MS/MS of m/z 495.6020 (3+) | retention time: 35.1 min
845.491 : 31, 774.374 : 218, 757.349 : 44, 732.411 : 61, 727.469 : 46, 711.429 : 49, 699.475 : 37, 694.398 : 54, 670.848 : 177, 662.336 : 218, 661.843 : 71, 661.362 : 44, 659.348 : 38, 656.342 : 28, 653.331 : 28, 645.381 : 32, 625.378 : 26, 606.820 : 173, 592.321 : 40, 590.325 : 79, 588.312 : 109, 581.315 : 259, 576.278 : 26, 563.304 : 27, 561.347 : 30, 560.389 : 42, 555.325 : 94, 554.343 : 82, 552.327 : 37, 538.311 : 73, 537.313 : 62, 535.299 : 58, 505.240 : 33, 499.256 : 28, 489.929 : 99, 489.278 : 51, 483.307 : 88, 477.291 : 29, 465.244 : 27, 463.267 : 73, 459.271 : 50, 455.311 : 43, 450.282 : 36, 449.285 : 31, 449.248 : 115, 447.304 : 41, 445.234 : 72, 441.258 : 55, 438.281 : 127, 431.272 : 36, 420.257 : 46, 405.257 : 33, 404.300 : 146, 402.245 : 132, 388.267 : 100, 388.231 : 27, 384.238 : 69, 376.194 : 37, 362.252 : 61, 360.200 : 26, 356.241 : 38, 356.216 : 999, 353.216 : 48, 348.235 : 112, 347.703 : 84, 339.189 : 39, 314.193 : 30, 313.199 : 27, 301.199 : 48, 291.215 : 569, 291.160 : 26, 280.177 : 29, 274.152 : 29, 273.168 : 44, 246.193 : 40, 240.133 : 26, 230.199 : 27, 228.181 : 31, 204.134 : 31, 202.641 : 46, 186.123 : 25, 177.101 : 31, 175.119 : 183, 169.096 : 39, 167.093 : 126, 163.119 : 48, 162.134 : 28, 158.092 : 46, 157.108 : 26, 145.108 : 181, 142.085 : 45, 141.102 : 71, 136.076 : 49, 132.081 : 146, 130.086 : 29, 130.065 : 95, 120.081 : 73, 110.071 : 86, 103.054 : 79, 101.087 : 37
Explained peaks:
175.119,y1 +R
711.429,y6
356.216,y6^2
449.248,y8^2 +AD
563.304,y10^2 +VE
606.820,y11^2 +S
273.168,b1 +(itraq4)-Q
360.200,b2 +S
459.271,b3 +V
588.312,b4 +E
659.348,b5 +A
774.374,b6 +D
157.108,y1-H2O
158.092,y1-NH3
314.193,y2-NH3
581.315,y5-NH3
291.160,y5-NH3^2
694.398,y6-NH3
347.703,y6-NH3^2
441.258,b3-H2O
757.349,b6-NH3
431.272,a3
489.929,precursor-NH3^3
145.108,tag ion
Proposed sequence: (itraq4)-QSVEADIN(-nh3)GLRR - 0.70
Measured neutral mass: 1483.784 Da

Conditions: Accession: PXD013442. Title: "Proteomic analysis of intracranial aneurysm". Sample: Homo sapiens. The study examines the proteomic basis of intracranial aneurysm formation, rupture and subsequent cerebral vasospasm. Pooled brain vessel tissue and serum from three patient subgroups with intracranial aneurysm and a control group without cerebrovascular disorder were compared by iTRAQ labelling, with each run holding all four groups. Protein digestion was performed with trypsin. Instrument and fragmentation method: LTQ Orbitrap, HCD.